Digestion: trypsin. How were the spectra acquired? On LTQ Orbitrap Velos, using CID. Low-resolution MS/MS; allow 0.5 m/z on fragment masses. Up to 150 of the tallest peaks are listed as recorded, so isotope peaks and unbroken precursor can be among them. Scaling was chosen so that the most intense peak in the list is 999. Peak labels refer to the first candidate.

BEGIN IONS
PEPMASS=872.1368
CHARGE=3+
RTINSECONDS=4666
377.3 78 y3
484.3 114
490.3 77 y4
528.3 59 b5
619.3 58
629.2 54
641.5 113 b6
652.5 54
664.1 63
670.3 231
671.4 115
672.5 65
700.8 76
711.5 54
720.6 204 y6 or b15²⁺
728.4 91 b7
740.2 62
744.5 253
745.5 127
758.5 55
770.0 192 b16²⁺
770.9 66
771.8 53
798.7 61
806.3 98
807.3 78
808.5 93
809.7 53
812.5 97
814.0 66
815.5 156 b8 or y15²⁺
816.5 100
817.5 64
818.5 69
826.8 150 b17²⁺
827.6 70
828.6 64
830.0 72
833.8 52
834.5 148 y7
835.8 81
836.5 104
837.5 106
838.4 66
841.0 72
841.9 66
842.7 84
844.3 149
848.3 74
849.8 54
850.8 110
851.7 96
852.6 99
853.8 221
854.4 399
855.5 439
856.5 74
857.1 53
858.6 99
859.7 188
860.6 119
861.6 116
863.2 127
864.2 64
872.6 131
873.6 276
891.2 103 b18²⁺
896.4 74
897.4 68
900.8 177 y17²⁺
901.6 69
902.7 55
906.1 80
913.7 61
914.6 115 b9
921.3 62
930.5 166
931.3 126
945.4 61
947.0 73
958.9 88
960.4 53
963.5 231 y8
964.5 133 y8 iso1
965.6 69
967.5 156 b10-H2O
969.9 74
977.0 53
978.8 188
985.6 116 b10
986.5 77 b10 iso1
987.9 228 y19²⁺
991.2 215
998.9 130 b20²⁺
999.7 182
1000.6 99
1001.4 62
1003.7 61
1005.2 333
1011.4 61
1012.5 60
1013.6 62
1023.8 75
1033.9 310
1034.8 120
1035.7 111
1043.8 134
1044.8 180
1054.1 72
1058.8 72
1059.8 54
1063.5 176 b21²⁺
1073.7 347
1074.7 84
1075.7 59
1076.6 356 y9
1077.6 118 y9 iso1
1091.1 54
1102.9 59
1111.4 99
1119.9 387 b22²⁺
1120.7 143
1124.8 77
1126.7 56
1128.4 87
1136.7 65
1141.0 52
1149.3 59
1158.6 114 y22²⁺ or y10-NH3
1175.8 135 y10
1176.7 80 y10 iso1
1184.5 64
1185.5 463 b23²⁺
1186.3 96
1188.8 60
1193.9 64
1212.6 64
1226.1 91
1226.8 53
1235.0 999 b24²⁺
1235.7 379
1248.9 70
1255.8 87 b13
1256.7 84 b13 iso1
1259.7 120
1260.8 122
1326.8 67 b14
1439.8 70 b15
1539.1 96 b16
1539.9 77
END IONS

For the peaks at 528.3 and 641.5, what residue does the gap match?
The gap amounts to 113.2; the matching residue is leucine or isoleucine (L/I) at residue mass 113.1.

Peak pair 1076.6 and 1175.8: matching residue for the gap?
Peak-to-peak difference 99.2; matches valine (V), residue mass 99.1.

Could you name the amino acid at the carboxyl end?
That is lysine (K).

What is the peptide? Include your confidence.
GEIDLLSSVAAQAALVIENTELMVK, probability 0.99

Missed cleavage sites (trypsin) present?
None present.